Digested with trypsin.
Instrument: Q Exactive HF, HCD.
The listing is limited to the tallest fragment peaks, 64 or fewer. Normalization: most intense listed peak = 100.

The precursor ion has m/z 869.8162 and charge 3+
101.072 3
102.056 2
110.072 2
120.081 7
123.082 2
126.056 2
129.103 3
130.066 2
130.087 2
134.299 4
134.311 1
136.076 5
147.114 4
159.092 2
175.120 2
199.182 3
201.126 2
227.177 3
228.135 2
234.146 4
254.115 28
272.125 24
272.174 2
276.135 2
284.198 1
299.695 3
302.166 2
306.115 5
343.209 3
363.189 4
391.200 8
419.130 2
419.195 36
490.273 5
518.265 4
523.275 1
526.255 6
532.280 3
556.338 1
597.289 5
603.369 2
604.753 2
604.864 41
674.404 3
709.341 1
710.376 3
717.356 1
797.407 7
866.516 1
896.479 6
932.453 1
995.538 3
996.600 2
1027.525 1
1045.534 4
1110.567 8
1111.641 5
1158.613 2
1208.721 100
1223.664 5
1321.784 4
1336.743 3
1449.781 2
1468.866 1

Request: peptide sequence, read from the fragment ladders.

The neutral mass is 2606.427 Da for the 3+ precursor at m/z 869.8162.

y series, reading in from the C-terminus, initial value water plus a proton (19.018):
y1 147.114: +128.096 = K
y2 234.146: +87.032 = S
y3 363.189: +129.043 = E
y4 526.255: +163.066 = Y
y5 597.289: +71.034 = A
y6 710.376: +113.087 = L/I
y7 797.407: +87.031 = S
y8 896.479: +99.072 = V
y9 995.538: +99.059 = V
y10 1110.567: +115.029 = D
y11 1223.664: +113.097 = L/I
y12 1336.743: +113.079 = L/I
Step from the final y ion to the whole peptide (MH+): 1270.69 = an unread stretch

b ladder from the N-terminus, baseline proton = 1.007:
b? 306.115: +305.108 = an unread stretch
b? 419.195: +113.080 = L/I
b? 518.265: +99.070 = V
b? 717.356: +199.091 = possibly A + Q
b? 932.453: +215.097 = possibly N + T, or Q + S
b? 1045.534: +113.081 = L/I
b? 1158.613: +113.079 = L/I

Across the two ladders, b 1158.613 to the complement of y 1336.743: 113.09 = L/I

The steps fix [gap 305.108]LV[gap 199.091][gap 215.097]LLLLLDVVSLAYESK, where a mass stands for residues that they leave open. Read L as L or I.

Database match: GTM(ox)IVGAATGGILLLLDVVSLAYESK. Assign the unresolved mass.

Gap 305.108 -> GTM(ox) (305.105)
Gap 199.091 -> GAA (199.096)
Gap 215.097 -> TGG (215.091)
The peptide's calculated mass is 2606.424 Da.

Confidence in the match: 0.99
Peak assignments: 102.056 (E immonium), 129.103 (y1-H2O), 130.087 (y1-NH3), 136.076 (Y immonium), 147.114 (y1), 228.135 (internal VGA), 234.146 (y2), 284.198 (internal GIL), 306.115 (b3), 363.189 (y3), 391.200 (a4), 419.195 (b4), 490.273 (a5), 518.265 (b5), 526.255 (y4), 597.289 (y5), 710.376 (y6), 717.356 (b8), 797.407 (y7), 896.479 (y8), 932.453 (b11), 995.538 (y9), 1027.525 (b12-H2O), 1045.534 (b12), 1110.567 (y10), 1158.613 (b13), 1223.664 (y11), 1336.743 (y12)